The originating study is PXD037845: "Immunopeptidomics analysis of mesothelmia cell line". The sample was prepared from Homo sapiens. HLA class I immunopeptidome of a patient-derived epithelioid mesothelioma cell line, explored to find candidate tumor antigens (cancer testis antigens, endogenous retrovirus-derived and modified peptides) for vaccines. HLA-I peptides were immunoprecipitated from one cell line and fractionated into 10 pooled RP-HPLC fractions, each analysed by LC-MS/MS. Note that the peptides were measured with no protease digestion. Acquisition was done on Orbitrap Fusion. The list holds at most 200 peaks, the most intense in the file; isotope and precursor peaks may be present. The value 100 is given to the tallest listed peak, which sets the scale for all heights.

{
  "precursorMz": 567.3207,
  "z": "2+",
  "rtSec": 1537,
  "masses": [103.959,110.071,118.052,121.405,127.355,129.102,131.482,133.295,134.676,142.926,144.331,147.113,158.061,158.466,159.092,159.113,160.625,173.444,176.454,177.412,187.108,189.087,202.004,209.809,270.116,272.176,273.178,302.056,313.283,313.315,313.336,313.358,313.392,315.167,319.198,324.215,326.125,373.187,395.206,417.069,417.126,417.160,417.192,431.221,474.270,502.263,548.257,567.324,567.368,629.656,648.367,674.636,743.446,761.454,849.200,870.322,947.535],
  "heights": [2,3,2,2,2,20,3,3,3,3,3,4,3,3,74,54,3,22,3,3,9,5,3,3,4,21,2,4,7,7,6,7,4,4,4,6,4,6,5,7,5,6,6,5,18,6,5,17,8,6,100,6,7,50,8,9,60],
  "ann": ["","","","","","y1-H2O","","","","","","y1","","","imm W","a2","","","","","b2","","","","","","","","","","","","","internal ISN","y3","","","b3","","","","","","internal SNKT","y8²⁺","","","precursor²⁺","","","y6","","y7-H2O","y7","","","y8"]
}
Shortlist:
1) SVWISNKTAK [0.99]
Modified residues: none
Monoisotopic mass: 1132.6241 Da
Precursor mass error: +2.5 ppm
Matched intensity: 66%
Backbone bonds with an ion: 5 of 9
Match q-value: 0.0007
Measured neutral mass: 1132.627 Da
Order taken from the database: S1-V2, S5-K7, T8-A9